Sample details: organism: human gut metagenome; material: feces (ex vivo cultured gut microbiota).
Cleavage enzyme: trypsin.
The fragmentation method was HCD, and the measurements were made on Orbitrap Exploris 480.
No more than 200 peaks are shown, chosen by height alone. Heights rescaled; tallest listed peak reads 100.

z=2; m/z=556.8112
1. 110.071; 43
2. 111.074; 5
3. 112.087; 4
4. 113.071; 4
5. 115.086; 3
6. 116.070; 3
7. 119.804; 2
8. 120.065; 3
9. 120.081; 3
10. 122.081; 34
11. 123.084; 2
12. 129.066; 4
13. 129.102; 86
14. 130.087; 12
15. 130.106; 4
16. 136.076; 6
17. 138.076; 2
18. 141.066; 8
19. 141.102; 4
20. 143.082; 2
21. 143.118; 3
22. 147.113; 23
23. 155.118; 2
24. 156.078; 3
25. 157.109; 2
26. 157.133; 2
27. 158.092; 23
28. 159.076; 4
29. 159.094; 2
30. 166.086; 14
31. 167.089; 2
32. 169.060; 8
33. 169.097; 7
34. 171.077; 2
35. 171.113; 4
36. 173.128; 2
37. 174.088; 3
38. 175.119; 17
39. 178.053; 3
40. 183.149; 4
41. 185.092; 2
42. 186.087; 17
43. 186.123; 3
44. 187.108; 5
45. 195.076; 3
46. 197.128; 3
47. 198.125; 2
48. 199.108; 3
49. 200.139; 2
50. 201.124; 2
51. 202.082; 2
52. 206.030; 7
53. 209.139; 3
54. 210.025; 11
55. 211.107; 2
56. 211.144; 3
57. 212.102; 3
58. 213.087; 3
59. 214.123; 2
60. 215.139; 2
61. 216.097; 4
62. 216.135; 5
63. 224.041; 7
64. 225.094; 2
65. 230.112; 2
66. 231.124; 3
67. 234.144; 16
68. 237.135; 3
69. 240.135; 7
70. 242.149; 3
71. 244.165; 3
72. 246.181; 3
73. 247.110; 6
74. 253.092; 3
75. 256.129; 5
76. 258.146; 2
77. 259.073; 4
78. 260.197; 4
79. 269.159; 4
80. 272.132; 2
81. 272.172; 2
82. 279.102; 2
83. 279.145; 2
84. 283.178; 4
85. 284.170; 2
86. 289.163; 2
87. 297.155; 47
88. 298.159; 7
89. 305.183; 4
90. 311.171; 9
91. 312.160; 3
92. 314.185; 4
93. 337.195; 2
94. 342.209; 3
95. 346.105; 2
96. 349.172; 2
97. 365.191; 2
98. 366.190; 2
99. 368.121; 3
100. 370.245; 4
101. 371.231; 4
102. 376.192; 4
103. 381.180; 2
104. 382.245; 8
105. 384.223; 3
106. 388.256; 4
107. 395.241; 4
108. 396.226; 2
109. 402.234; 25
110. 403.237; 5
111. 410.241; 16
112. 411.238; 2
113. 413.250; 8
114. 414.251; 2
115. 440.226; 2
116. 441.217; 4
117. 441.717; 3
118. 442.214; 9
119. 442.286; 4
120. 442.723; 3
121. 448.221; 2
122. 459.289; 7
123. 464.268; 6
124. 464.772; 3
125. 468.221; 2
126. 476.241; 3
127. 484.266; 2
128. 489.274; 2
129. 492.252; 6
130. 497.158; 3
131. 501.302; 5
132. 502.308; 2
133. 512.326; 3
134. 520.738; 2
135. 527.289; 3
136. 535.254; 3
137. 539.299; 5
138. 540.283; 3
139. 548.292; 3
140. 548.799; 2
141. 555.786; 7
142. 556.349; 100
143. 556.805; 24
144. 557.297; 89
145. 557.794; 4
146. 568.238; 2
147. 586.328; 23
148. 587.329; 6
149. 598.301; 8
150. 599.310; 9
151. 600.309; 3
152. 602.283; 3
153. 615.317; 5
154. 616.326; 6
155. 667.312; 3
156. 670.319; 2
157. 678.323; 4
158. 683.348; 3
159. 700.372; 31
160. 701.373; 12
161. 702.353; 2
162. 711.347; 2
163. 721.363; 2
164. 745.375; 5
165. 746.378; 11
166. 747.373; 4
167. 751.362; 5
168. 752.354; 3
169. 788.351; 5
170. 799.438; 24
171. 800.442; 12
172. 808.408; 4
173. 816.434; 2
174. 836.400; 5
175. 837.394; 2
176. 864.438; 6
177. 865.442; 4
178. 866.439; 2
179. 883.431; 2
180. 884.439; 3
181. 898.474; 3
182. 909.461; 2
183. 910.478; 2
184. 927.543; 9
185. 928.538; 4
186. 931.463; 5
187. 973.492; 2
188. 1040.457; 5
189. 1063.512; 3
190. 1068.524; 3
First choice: GQKVNPISNR, probability 99%
PTMs: none | Elemental formula: C46H81N17O15 | Theoretical neutral mass: 1111.6098 Da | Explained intensity: 23% | Precursor neutral mass: 1111.608 Da
Peak assignments:
- 297.155: b3-NH3
- 700.372: y6
- 799.438: y7
- 158.092: a2
- 586.328: y5
- 175.119: y1
- 186.087: b2
- 701.373: y6+i
- 800.442: y7+i
- 927.543: y8
- 311.171: int VNP
- 169.060: b2-NH3
- 413.250: b4
- 298.159: b3-NH3+i
- 587.329: y5+i
- 464.268: y8²⁺
- 395.241: b4-H2O
- 314.185: b3
- 112.087: imm(R-NH3)
- 376.192: y3
- 928.538: y8+i
- 527.289: b5
- 464.772: y8²⁺+i
- 683.348: y6-NH3
- 548.292: p-NH3²⁺
- 414.251: b4+i
- 396.226: b4-NH3
- 289.163: y2
- 548.799: p-NH3²⁺+i
- 489.274: y4
- 159.094: a2+i
- 272.132: y2-NH3
- 157.109: y1-H2O
Apparently also in the isolation window: NANTAKHDTVDVPASK/3 at m/z 556.61, with y1 147.113, y2 234.144, y3 305.183, y4 402.234, y5 501.302, b6 600.309, y6 616.326, y10 1068.524